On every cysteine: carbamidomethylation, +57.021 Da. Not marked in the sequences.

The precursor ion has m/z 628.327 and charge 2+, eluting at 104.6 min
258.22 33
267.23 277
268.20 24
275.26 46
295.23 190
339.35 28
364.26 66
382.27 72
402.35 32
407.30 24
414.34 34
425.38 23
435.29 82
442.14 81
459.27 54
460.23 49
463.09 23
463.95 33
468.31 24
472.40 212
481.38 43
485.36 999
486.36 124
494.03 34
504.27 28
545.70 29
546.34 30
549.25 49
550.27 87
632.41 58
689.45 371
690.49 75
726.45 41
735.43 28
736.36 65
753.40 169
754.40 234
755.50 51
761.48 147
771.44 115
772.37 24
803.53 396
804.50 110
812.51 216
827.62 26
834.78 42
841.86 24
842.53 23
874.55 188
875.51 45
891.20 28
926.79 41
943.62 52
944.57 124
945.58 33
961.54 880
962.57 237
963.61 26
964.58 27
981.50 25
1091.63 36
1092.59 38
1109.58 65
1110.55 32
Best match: FFSANGFPIQK 99%
Mods: none | Elemental formula: C61H86N14O15 | Calculated mass: 1254.6397 Da | Explained intensity: 82% | Bonds covered: 8 of 10 | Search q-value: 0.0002 | From protein: Glutamine--fructose-6-phosphate aminotransferase [isomerizing] (glmS, A0A1Z3N4T2) | Organism: Bdellovibrio bacteriovorus | Observed mass: 1254.639 Da
Ion assignments:
ion	m/z
y2-NH3	258.22
a2	267.23
y2	275.26
b2	295.23
b3-H2O	364.26
b3	382.27
y7^2	402.35
a4	425.38
b4-H2O	435.29
y4-NH3	468.31
y9-H2O^2	472.40
y9^2	481.38
y4	485.36
y4 iso1	486.36
b5-H2O	549.25
b5-NH3	550.27
y5	632.41
y6	689.45
y6 iso1	690.49
b7-H2O	753.40
b7-NH3	754.40
b7-NH3 iso1	755.50
b7	771.44
b7 iso1	772.37
y7	803.53
y7 iso1	804.50
y8	874.55
y8 iso1	875.51
y9-H2O	943.62
y9-NH3	944.57
y9-NH3 iso1	945.58
y9	961.54
y9 iso1	962.57
b9-NH3	964.58
b9	981.50
b10-NH3	1092.59
b10	1109.58
b10 iso1	1110.55

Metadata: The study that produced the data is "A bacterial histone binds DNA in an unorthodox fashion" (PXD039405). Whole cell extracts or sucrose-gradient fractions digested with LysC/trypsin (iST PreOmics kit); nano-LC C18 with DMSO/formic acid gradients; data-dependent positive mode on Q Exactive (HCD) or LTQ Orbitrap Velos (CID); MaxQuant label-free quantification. Recorded for this sample: organism: Bdellovibrio bacteriovorus; material: cells; extract: sucrose gradient top fraction (soluble cytosolic proteins); method: LTQ Orbitrap Velos, CID, 120 min stepped gradient. The peptides come from proteins digested with trypsin. Fragmentation method: CID. Expect fragment mass errors of up to 0.5 m/z.